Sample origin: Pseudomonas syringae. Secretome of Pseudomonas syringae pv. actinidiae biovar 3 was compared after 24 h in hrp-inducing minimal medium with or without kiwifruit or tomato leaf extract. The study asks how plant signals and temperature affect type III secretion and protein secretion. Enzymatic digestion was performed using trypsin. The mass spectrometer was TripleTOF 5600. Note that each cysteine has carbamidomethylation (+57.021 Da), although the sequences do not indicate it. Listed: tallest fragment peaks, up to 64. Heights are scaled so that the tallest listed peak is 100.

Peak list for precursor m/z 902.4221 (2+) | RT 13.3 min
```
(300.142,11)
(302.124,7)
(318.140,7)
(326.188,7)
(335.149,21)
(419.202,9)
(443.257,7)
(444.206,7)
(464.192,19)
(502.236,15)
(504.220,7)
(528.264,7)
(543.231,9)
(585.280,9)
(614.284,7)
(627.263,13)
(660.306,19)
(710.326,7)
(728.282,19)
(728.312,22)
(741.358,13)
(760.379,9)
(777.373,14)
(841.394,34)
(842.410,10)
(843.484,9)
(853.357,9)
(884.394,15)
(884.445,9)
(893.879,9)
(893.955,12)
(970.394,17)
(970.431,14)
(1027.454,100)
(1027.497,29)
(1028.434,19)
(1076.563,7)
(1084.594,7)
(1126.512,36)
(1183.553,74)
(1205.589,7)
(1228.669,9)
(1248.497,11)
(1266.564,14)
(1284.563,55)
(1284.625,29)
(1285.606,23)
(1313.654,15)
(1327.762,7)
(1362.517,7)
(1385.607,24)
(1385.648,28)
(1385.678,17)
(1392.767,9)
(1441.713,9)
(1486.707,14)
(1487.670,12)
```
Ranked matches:
#1 VSMTTTGVGEITYECR, probability 99%
Mods: only the fixed ones
Calculated monoisotopic mass: 1802.8179 Da
Precursor mass error: +6.5 ppm
Matched intensity: 53%
Bonds covered: 12 of 15
Order taken from the database: V1-M3, C15-R16
Peak identities: b3-H2O (300.142), y2 (335.149), b4 (419.202), y3 (464.192), b5-H2O (502.236), y4 (627.263), b7-H2O (660.306), y5 (728.312), b8 (777.373), y6 (841.394), y7 (970.431), y8 (1027.454), y9 (1126.512), y10 (1183.553), y11-H2O (1266.564), y11 (1284.563), y12 (1385.648), y13 (1486.707)